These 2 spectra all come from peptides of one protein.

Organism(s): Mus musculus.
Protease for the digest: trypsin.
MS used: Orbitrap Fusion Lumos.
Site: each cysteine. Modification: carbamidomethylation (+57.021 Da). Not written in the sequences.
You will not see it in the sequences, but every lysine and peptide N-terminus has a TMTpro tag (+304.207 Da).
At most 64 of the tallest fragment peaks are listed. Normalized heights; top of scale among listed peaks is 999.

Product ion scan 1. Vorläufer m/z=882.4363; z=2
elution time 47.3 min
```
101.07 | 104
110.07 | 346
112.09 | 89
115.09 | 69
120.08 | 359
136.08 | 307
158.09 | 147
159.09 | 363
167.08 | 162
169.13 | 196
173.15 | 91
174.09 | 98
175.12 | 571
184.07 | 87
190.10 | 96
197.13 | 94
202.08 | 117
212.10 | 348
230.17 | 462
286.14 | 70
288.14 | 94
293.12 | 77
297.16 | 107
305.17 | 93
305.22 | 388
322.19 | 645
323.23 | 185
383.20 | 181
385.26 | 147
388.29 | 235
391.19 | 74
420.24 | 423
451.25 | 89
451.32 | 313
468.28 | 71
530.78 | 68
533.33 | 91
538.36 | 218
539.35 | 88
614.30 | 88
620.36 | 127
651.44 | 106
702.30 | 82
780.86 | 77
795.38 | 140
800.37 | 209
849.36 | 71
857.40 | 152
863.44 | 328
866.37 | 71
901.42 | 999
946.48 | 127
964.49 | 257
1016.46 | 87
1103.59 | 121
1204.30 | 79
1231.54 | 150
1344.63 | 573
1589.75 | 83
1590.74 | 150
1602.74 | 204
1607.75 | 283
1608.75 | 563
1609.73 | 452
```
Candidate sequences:
- DLSQDTWYEFR (0.99)
Interpreted peaks:
175.12,y1
322.19,y2
614.30,y4
800.37,y5
901.42,y6
1016.46,y7
1231.54,y9
1344.63,y10
420.24,b1
533.33,b2
620.36,b3
863.44,b5
964.49,b6
1589.75,b10
158.09,y1-NH3
946.48,b6-H2O
288.14,TW internal
293.12,YE internal
101.07,imm. Q
112.09,imm. R-NH3
120.08,imm. F
136.08,imm. Y
159.09,imm. W
305.22,tag ion
1590.74,b10 isotope

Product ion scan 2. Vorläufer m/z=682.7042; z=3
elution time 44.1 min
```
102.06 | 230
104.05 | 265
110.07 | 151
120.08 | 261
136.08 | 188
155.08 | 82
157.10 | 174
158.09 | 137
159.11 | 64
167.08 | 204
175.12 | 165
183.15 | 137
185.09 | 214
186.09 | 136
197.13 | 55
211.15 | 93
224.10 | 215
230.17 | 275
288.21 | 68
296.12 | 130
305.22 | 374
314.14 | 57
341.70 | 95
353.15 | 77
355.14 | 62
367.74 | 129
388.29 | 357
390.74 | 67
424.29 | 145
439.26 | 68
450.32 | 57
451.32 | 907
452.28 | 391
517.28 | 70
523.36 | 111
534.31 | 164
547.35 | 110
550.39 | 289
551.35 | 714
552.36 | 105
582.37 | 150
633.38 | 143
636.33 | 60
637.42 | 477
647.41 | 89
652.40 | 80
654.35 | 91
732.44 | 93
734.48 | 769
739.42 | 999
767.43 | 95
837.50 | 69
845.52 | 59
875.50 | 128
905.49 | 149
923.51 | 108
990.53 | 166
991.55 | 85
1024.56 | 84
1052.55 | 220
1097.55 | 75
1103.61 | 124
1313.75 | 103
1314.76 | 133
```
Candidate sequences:
- FVMGPSEMEPSVK (0.99)
Interpreted peaks:
451.32,y1
550.39,y2
637.42,y3
734.48,y4
367.74,y4++
654.35,y9++
452.28,b1
551.35,b2
739.42,b4
923.51,b6
1052.55,b7
845.52,y5-H2O
905.49,b6-H2O
424.29,a1
523.36,a2
155.08,GP internal
157.10,PS-CO internal
167.08,PS-H2O internal
185.09,PS internal
296.12,PSE-H2O internal
314.14,PSE internal
102.06,imm. E
104.05,imm. M
120.08,imm. F
305.22,tag ion

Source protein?
Protein turtle homolog B (Igsf9b, E9PZ19).

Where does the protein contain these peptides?
DLSQDTWYEFR (675-685), FVMGPSEMEPSVK (858-870).

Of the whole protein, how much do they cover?
The protein has 1328 residues and they cover 24 of them (2%).